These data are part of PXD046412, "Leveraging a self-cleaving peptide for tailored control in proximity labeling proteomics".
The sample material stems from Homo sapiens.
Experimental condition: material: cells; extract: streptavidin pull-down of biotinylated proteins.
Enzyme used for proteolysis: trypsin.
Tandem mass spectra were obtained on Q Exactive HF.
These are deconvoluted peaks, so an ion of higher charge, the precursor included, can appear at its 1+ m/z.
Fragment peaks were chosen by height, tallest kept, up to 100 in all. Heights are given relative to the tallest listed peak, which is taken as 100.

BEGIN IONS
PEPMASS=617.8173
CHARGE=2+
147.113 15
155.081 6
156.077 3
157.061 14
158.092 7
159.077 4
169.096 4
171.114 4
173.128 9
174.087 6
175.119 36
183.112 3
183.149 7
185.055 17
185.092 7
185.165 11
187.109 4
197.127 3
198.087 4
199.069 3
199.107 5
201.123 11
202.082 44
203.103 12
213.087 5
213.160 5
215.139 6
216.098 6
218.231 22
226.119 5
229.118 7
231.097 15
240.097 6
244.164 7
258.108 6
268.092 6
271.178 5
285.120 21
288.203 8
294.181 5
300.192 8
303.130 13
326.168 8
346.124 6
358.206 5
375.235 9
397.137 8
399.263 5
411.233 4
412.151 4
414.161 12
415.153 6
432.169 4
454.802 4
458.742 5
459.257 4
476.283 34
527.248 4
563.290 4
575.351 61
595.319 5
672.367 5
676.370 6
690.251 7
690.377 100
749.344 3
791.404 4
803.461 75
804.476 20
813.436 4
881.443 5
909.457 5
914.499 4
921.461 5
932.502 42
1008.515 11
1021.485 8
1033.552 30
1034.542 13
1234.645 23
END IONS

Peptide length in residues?
The peptide has 11 residues.

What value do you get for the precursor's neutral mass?
The calculation (m/z − 1.00728) × 2 returns 1233.620 Da.

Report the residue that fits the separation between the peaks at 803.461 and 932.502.
The peaks are 129.041 apart, matching glutamate (E) with residue mass 129.043.

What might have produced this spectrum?
SNTEIDVTSLR, near certain

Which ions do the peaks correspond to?
158.092 is y1-NH3 | 173.128 is int(VT-CO) | 174.087 is a2 | 175.119 is y1 | 183.112 is int(VT-H2O) | 185.055 is b2-NH3 | 198.087 is int(NT-H2O) | 201.123 is int(VT) | 202.082 is b2 | 203.103 is int(TE-CO) | 213.087 is int(TE-H2O) | 216.098 is int(NT) | 229.118 is int(ID) | 231.097 is int(TE) | 271.178 is y2-NH3 | 285.120 is b3-H2O | 288.203 is y2 | 303.130 is b3 | 358.206 is y3-NH3 | 375.235 is y3 | 414.161 is b4-H2O | 432.169 is b4 | 459.257 is y4-NH3 | 476.283 is y4 | 527.248 is b5-H2O | 575.351 is y5 | 672.367 is y6-H2O | 690.377 is y6 | 803.461 is y7 | 914.499 is y8-H2O | 932.502 is y8 | 1033.552 is y9

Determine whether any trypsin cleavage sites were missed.
Missed sites: 0.

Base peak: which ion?
The ion at m/z 690.377 is y6, corresponding to the last 6 residues (DVTSLR), charge 1+.